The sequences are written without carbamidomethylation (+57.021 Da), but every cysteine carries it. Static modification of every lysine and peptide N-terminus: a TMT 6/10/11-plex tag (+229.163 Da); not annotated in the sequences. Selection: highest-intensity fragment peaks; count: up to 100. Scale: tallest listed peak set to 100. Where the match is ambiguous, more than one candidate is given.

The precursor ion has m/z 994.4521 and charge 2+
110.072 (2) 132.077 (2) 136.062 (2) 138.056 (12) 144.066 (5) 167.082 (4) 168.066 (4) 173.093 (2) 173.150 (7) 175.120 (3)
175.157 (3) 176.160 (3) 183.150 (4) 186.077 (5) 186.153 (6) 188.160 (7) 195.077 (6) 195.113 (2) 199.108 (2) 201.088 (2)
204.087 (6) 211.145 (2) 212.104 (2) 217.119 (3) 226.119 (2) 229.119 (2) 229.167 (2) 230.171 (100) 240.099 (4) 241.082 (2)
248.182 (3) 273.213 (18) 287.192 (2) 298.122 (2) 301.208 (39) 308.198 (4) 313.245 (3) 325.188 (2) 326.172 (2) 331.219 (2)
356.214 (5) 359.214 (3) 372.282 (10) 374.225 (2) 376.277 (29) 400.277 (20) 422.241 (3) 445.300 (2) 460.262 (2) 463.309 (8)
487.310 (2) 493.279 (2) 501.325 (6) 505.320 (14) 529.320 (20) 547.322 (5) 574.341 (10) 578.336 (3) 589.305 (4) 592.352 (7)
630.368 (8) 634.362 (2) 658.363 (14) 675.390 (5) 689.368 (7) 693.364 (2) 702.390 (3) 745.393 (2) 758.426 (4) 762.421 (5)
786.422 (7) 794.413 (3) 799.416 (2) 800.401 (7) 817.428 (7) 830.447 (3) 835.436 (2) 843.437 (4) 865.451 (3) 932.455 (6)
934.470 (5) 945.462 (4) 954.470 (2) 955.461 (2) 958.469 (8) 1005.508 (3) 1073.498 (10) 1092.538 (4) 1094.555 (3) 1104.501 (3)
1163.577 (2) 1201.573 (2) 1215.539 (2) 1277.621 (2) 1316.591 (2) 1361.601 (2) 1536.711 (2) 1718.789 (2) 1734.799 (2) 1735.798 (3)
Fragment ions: y(1) 376.277 | y(2) 505.320 | b(1) 301.208 | b(2) 400.277 | b(3) 529.320 | b(4) 658.363 | b(5) 786.422 | b(6) 843.437 | b(7) 958.469 | b(8) 1073.498 | b(10) 1316.591 | y(2)-H2O 487.310 | y(3)-H3PO4 574.341 | y(4)-H3PO4 689.368 | y(5)-H3PO4 817.428 | y(6)-H3PO4 932.455 | y(8)-H3PO4 1104.501 | y(10)-H3PO4 1361.601 | a(1) 273.213 | a(2) 372.282 | a(3) 501.325 | a(4) 630.368 | a(5) 758.426 | parent-H3PO4^2+ 945.462 | internal VE 229.119 | cleaved tag 230.171
Possible identities:
1. AVEEQGDDQDS[Phospho]EK (confident, 99%)
Formula: C72[13C]8H129N18[15N]2O36P
Calculated monoisotopic mass: 1986.8825 Da
Mass error: +3.6 ppm
Bonds covered: 11 of 12
Taxon: Mus musculus

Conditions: The sample comes from Mus musculus. Sample conditions: strain: C57BL/6J; material: pancreatic islets.